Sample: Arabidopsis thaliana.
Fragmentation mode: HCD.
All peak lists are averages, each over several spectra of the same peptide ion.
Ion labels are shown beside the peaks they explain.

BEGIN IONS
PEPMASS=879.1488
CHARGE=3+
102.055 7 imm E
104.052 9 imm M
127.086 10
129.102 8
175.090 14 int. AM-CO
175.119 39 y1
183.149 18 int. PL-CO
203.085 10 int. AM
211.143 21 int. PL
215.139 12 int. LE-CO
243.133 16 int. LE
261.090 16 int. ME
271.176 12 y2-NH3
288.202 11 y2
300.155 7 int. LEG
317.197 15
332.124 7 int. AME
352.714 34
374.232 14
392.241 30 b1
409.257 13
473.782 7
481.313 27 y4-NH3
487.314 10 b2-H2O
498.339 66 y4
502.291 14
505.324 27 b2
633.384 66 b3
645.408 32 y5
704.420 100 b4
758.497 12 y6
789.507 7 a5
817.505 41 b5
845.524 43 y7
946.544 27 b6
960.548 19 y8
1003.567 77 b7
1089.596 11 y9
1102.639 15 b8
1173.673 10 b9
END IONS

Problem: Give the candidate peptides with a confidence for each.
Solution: (itraq8)-SIQALEGVAMELEDSLFPLLR
How sure: 0.99

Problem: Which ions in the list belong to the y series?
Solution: y1, y2, y4, y5, y6, y7, y8 and y9.

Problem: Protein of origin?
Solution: Malate dehydrogenase [NADP], chloroplastic (At5g58330, Q8H1E2), residues 141 to 161.

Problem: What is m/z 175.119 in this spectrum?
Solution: Identity of m/z 175.119: y1 - the last residue (R), charge 1+.

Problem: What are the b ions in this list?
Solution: b1, b2, b3, b4, b5, b6, b7, b8 and b9.